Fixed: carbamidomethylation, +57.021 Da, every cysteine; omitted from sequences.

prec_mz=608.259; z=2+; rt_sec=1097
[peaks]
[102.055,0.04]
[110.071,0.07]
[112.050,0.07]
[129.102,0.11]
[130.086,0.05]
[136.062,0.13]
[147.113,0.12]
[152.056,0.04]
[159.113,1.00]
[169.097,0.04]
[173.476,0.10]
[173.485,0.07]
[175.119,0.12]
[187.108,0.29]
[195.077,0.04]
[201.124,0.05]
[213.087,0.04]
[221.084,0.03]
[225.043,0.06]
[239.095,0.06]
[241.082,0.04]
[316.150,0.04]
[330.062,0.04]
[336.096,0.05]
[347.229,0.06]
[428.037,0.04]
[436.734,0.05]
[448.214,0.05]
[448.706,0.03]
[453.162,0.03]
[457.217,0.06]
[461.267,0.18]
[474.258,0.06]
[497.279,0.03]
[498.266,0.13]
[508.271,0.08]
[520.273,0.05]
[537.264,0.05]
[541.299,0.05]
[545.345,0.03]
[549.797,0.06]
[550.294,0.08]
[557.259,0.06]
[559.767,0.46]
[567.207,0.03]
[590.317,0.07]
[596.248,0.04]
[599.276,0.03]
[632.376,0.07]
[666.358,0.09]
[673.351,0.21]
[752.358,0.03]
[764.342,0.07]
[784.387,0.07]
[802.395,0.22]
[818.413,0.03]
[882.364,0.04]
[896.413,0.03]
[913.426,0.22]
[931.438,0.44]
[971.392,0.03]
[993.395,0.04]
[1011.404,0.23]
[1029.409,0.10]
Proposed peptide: SVEET[Phospho]ENSIK
Reliability: secure
PTMs: phosphorylation on T5 | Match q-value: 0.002 | Source protein: Dihydrolipoyl dehydrogenase (lpdA, T0BQL0) | Species: Alicyclobacillus acidoterrestris | Measured neutral mass: 1214.503 Da | Residues whose order the peaks leave open: S1-V2, E4-T5, S8-I9
Marked peaks:
102.06: E immonium
129.10: y1-H2O
130.09: y1-NH3
147.11: y1
159.11: a2
169.10: b2-H2O
187.11: b2
201.12: int SI
316.15: b3
347.23: y3
461.27: y4
590.32: y5
673.35: y6-H3PO4
802.40: y7-H3PO4
882.36: y7-H2O
931.44: y8-H3PO4
1011.40: y8-H2O
1029.41: y8

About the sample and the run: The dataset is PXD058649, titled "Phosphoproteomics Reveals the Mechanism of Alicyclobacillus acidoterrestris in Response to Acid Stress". Taxonomy: Alicyclobacillus acidoterrestris. Experimental condition: material: cells; medium: AAM medium. The peptides come from proteins digested with trypsin. Measured on Q Exactive HF (HCD).